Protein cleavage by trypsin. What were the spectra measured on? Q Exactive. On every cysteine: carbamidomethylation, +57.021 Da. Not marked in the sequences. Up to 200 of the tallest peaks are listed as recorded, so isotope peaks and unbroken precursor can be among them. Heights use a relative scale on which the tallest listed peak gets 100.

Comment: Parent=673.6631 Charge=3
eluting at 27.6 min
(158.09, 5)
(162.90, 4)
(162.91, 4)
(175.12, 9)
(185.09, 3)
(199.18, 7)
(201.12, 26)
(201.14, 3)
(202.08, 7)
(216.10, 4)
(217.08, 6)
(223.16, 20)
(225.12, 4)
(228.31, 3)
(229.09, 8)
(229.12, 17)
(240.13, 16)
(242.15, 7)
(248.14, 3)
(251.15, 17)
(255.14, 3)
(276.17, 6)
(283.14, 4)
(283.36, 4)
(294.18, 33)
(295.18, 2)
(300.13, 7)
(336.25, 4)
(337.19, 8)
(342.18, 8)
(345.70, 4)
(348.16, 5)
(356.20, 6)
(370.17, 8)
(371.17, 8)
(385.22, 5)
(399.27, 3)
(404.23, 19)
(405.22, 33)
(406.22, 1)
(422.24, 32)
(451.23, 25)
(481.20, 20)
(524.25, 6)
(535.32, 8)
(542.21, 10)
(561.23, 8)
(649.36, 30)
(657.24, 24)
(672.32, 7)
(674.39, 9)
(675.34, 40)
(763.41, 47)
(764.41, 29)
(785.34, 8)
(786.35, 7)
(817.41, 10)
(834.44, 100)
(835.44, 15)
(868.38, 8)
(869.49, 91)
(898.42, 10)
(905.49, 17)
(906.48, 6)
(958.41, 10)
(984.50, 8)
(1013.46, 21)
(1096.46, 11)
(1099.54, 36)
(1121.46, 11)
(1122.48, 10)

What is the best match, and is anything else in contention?
VEKPQGSGDDTAANNIQFK (prob. 99%)

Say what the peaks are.
201.12 (a2), 202.08 (GSG internal), 229.12 (b2), 276.17 (y2-H2O), 283.14 (PQG internal), 294.18 (y2), 295.18 (y2 iso1), 300.13 (ANN internal), 342.18 (NNI internal), 371.17 (AANN internal), 404.23 (y3-H2O), 405.22 (y3-NH3), 406.22 (y3-NH3 iso1), 422.24 (y3), 535.32 (y4), 649.36 (y5), 763.41 (y6), 817.41 (y7-NH3), 834.44 (y7), 835.44 (y7 iso1), 898.42 (b9), 905.49 (y8), 906.48 (y8 iso1), 1013.46 (b10)

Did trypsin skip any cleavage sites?
Zero missed sites.